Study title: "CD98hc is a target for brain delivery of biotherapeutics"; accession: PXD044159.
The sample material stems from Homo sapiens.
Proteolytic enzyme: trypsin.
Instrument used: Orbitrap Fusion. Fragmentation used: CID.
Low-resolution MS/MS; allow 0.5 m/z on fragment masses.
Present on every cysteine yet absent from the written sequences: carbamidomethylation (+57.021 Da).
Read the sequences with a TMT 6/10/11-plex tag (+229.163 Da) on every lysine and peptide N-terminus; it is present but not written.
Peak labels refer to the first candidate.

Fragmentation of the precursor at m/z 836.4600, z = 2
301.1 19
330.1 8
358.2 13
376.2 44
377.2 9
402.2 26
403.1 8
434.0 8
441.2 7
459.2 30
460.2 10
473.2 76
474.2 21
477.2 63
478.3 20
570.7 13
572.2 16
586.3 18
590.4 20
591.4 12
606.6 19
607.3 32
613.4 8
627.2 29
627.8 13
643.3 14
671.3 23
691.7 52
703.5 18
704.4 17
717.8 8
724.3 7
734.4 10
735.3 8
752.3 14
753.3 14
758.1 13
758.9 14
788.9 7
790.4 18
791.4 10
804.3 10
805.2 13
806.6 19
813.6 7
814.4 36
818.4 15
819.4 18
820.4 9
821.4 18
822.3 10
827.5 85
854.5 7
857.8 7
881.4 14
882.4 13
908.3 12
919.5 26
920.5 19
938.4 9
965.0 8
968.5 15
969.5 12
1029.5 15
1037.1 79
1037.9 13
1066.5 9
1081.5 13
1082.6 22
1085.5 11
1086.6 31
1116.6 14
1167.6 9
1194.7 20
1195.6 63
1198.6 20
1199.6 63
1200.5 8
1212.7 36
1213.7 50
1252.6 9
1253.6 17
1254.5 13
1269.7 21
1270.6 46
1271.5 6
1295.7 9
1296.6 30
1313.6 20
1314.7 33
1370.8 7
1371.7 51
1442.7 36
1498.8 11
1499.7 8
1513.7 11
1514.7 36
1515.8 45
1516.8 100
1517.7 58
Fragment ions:
376.2	y(1)
477.2	y(2)
590.4	y(3)
938.4	y(6)
1066.5	y(7)
734.4	b(4)
881.4	b(5)
968.5	b(6)
1082.6	b(7)
1195.6	b(8)
1296.6	b(9)
358.2	y(1)-H2O
459.2	y(2)-H2O
827.5	p-H2O++
377.2	y(1) iso1
460.2	y(2)-H2O iso1
478.3	y(2) iso1
969.5	b(6) iso1
Assignment: DFNQFSNLTK (prob. 95%)
Modified residues: only the fixed ones | Molecular formula: C70[13C]8H120N16[15N]2O22 | Error: +1.2 ppm | From protein: Zinc finger protein 680 (ZNF680, Q8NEM1) | Protein positions: 330-339